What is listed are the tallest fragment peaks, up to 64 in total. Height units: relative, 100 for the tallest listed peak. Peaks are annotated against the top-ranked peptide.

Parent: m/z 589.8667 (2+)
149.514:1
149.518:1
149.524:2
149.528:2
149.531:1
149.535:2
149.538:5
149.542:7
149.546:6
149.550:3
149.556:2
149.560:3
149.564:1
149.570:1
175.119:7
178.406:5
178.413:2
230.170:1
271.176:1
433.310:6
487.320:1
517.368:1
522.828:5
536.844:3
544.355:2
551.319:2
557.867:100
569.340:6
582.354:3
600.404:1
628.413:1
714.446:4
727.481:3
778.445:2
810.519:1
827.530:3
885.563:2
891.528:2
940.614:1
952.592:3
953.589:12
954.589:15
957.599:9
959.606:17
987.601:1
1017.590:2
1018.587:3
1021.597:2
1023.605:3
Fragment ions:
y1	175.119
y5	628.413
y6	727.481
b2	551.319
b4	778.445
b5	891.528
y2-NH3	271.176
b2-CH4SO	487.320
b3-CH4SO	600.404
b4-CH4SO	714.446
b5-CH4SO	827.530
b6-CH4SO	940.614
precursor-CH4SO^2	557.867
Ranking:
* [+304.2071]-M[+15.9949]VLNLLR (85%)
Modifications: a TMTpro tag on the N-terminus and oxidation on M1; Monoisotopic mass: 1177.7178 Da; Mass error: +0.9 ppm; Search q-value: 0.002; Source protein: Exosome RNA helicase MTR4 (MTREX, P42285); Organism: Homo sapiens; Neutral mass: 1177.719 Da; Order not shown by the fragments: L3-N4

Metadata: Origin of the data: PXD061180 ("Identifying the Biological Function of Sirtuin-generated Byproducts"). Source organism: Homo sapiens. Experimental condition: strain: HCT116; material: cell lysate; extract: soluble fraction after 48-58 °C heat gradient; multiplexed treatments: water control, O-acetyl-ADP-ribose, ADP-ribose, nicotinamide, NAD, AMP (1 mM each). The peptides come from proteins digested with trypsin. Tandem mass spectra were obtained on Orbitrap Fusion Lumos by means of HCD fragmentation.